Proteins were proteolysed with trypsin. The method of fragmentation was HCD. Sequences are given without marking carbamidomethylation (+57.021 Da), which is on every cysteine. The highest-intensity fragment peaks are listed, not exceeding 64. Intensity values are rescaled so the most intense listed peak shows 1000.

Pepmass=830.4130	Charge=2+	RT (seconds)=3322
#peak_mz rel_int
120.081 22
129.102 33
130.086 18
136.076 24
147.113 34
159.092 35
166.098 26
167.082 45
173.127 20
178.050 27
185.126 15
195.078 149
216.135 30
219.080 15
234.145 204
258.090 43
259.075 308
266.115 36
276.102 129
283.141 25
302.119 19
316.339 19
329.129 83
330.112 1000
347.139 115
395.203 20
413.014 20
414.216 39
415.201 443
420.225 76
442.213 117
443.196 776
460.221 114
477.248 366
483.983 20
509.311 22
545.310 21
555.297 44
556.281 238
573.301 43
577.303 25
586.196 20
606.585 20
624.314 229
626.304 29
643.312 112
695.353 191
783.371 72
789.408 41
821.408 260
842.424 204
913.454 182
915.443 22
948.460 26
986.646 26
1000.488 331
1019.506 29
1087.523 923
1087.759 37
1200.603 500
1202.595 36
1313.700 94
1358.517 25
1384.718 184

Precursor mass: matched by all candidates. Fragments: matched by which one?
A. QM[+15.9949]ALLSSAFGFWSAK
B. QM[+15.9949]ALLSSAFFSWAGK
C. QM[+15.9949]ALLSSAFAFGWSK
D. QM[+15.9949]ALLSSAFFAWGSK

Answer: C

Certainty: firm, 99%
Peak assignments: 147.113: y1, 234.145: y2, 420.225: y3, 477.248: y4, 624.314: y5, 695.353: y6, 842.424: y7, 913.454: y8, 1000.488: y9, 1087.523: y10, 1200.603: y11, 1313.700: y12, 1384.718: y13, 276.102: b2, 347.139: b3, 460.221: b4, 573.301: b5, 129.102: y1-H2O, 130.086: y1-NH3, 216.135: y2-H2O, 258.090: b2-H2O, 259.075: b2-NH3, 283.141: b3-CH4SO, 329.129: b3-H2O, 330.112: b3-NH3, 442.213: b4-H2O, 443.196: b4-NH3, 509.311: b5-CH4SO, 555.297: b5-H2O, 556.281: b5-NH3, 643.312: b6-NH3, 948.460: b9-NH3, 545.310: a5, 821.408: parent-H2O^2, 219.080: internal M[+15.9949]A, 120.081: F immonium, 159.092: W immonium